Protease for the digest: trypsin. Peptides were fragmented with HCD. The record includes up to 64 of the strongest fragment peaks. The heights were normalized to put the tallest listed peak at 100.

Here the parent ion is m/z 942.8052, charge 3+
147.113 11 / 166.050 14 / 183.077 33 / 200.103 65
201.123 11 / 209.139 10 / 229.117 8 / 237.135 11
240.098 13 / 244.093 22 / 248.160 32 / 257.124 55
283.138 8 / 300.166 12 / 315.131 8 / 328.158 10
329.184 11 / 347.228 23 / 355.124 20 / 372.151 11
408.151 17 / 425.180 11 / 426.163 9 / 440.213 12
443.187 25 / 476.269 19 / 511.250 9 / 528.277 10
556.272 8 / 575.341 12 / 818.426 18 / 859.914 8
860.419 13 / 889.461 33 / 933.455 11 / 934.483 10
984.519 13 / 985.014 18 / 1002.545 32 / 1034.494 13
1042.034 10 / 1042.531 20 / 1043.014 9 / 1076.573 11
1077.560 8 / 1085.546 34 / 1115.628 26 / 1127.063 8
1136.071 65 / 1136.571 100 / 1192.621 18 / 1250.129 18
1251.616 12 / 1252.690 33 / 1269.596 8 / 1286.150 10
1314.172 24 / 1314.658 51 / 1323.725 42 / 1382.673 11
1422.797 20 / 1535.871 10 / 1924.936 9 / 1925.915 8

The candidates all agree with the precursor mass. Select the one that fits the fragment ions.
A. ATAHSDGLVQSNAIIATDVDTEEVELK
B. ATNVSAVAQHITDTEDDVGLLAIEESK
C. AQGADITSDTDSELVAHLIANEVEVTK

The answer is C, AQGADITSDTDSELVAHLIANEVEVTK. How many b and y ions match? 1 for A, 1 for B and 24 for C.

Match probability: 99%
What each peak is: [(147.11, "y1"), (248.16, "y2"), (347.23, "y3"), (476.27, "y4"), (575.34, "y5"), (818.43, "y7"), (889.46, "y8"), (1002.55, "y9"), (1115.63, "y10"), (1252.69, "y11"), (1323.73, "y12"), (1422.80, "y13"), (1535.87, "y14"), (984.52, "y18(2+)"), (1042.03, "y19(2+)"), (1085.55, "y20(2+)"), (1136.07, "y21(2+)"), (1192.62, "y22(2+)"), (1250.13, "y23(2+)"), (200.10, "b2"), (257.12, "b3"), (328.16, "b4"), (443.19, "b5"), (556.27, "b6"), (1127.06, "y21-H2O(2+)"), (183.08, "b2-NH3"), (240.10, "b3-NH3"), (425.18, "b5-H2O"), (426.16, "b5-NH3"), (300.17, "a4"), (528.28, "a6"), (201.12, "int VT"), (229.12, "int DI"), (244.09, "int NE"), (315.13, "int ANE"), (372.15, "int QGAD"), (985.01, "y18(2+) iso1"), (1042.53, "y19(2+) iso1"), (1136.57, "y21(2+) iso1")]